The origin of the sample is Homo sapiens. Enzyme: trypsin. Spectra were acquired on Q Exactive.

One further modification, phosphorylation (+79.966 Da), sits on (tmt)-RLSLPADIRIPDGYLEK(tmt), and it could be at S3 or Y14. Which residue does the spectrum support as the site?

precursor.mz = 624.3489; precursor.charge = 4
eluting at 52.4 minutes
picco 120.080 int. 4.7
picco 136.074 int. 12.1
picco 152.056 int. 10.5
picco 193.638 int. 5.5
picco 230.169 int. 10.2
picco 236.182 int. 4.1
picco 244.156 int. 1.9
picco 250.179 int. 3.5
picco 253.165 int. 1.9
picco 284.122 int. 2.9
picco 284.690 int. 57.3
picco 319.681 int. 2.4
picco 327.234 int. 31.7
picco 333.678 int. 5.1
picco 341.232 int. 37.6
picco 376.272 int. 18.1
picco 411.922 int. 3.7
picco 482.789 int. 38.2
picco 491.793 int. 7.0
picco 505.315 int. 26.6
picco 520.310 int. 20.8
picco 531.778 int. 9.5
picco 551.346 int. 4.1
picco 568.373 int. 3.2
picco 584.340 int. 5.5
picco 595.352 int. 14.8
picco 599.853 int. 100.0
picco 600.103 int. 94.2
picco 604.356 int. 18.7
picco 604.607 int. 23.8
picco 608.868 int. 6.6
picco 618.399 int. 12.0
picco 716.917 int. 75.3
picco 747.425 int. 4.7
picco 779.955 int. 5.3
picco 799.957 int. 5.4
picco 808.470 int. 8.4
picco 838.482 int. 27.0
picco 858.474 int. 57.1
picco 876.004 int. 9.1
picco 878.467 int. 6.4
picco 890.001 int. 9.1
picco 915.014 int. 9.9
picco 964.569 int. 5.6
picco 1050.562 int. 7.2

The site that agrees with y10(2+) at 716.917, y5 at 838.482 and y13(2+) at 858.474 is S3 and not Y14. Site = S3; peptide = (tmt)-RLS(ph)LPADIRIPDGYLEK(tmt).

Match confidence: 0.99
Labelled peaks: 136.074 imm. Y, 193.638 b1(2+), 230.169 whole tag, 244.156 y2-H2O(2+), 250.179 b2(2+), 253.165 y2(2+), 284.122 internal-PAD, 284.690 b3-H3PO4(2+), 333.678 b3(2+), 341.232 b4-H3PO4(2+), 376.272 y1, 482.789 b7-H3PO4(2+), 505.315 y2, 531.778 b7(2+), 568.373 b3-H3PO4, 599.853 precursor-H3PO4(4+), 600.103 precursor-H3PO4(4+) M+1, 618.399 y3, 716.917 y10(2+), 779.955 b12-H3PO4(2+), 808.470 b13-H3PO4(2+), 838.482 y5, 858.474 y13(2+), 890.001 b14-H3PO4(2+), 915.014 y14(2+), 964.569 b7-H3PO4, 1050.562 y7